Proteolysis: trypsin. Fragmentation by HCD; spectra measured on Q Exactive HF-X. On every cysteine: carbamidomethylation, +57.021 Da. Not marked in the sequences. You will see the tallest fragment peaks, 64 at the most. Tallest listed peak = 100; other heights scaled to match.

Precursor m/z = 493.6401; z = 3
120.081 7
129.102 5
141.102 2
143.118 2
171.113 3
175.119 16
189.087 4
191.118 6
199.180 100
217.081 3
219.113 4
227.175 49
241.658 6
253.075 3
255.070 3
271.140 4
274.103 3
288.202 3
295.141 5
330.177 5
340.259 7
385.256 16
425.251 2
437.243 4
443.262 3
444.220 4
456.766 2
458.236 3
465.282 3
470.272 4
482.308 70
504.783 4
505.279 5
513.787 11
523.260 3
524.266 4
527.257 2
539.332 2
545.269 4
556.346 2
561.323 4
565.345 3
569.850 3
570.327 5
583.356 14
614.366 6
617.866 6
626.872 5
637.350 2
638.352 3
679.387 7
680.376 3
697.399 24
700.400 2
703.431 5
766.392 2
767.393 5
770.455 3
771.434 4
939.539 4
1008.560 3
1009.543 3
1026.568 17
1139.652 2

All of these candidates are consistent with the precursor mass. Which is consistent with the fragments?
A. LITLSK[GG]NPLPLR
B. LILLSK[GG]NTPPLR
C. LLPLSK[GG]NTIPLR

B, peptide LILLSK[GG]NTPPLR.

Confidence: confident
Fragment matches:
175.119 y1
199.180 a2
227.175 b2
241.658 y4^2
288.202 y2
330.177 SK[GG] internal
340.259 b3
385.256 y3
425.251 LSK[GG]-H2O internal
443.262 LSK[GG] internal
444.220 SK[GG]N internal
458.236 K[GG]NT internal
465.282 y4-NH3
470.272 y7^2
482.308 y4
504.783 y8-H2O^2
505.279 y8-NH3^2
513.787 y8^2
545.269 SK[GG]NT internal
556.346 LLSK[GG] internal
561.323 y9-H2O^2
565.345 y5-H2O
570.327 y9^2
583.356 y5
617.866 y10-H2O^2
626.872 y10^2
679.387 y6-H2O
680.376 y6-NH3
697.399 y6
939.539 y7
1008.560 y8-H2O
1009.543 y8-NH3
1026.568 y8
1139.652 y9